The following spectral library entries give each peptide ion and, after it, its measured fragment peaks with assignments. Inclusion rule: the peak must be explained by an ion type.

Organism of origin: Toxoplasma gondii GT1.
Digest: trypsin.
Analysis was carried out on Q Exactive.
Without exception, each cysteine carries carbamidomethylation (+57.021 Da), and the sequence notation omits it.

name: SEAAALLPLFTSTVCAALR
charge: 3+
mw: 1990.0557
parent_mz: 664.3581
590.307 = 100 (y5)
978.502 = 88 (y9)
877.451 = 77 (y8)
217.081 = 70 (b2)
1125.568 = 65 (y10)
689.372 = 54 (y6)
790.425 = 52 (y7)
288.119 = 49 (b3)
183.149 = 47 (int(LP-CO))
189.086 = 47 (a2)
1335.712 = 44 (y12)
211.143 = 44 (int(LP))
525.264 = 35 (b6-H2O)
412.182 = 33 (b5-H2O)
543.274 = 30 (b6)
327.202 = 24 (int(AAAL))
214.118 = 23 (int(AAA))
656.360 = 22 (b7)
430.276 = 22 (y4)
256.164 = 21 (int(AAL))
358.210 = 21 (int(PLF))
175.119 = 20 (y1)
430.192 = 19 (b5)
201.123 = 18 (int(TV))
1238.647 = 17 (y11)
638.342 = 17 (b7-H2O)
611.324 = 17 (y11-NH3²⁺)
659.353 = 16 (y12-H2O²⁺)
1317.693 = 15 (y12-H2O)
341.146 = 15 (b4-H2O)
288.202 = 14 (y2)
668.352 = 14 (y12²⁺)
Assignment confidence: almost certain